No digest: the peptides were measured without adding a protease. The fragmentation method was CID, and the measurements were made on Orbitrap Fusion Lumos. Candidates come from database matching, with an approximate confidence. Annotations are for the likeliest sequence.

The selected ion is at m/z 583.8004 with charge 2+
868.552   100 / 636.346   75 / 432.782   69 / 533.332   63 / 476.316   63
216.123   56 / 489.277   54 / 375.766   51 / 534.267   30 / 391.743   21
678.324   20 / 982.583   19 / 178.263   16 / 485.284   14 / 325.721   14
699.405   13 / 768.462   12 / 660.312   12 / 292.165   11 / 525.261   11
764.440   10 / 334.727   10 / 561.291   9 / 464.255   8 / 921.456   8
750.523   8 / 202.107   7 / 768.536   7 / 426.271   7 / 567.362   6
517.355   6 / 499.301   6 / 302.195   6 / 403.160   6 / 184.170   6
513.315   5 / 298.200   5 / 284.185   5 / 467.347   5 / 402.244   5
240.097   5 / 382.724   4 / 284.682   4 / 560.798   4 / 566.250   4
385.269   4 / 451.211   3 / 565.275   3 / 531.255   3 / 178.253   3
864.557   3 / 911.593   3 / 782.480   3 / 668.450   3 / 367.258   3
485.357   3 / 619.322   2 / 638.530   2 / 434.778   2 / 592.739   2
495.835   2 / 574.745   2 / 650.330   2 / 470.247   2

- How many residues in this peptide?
  9 residues.

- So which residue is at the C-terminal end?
  That is valine (V).

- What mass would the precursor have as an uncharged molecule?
  Neutral mass: 1165.586 Da; formula: (m/z − 1.00728) × 2.

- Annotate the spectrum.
  402.244 y(3) +RQV, 489.277 y(4) +S, 636.346 y(5) +F, 764.440 y(6) +K, 382.724 y(6)++, 464.255 y(7)++ +Y, 240.097 b(2) +(pyro)-QQ, 403.160 b(3) +Y, 531.255 b(4) +K, 678.324 b(5) +F, 921.456 b(7) +SR, 525.261 b(8)++ +Q, 619.322 y(5)-NH3, 660.312 b(5)-H2O, 650.330 a(5)

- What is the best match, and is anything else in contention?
  1) (pyro)-QQYKFSRQV | 0.99

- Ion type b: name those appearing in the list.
  b2, b3, b4, b5, b7 and b8.

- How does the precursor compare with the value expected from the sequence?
  The calculated value is m/z 583.8013, and the resulting error is -1.5 ppm.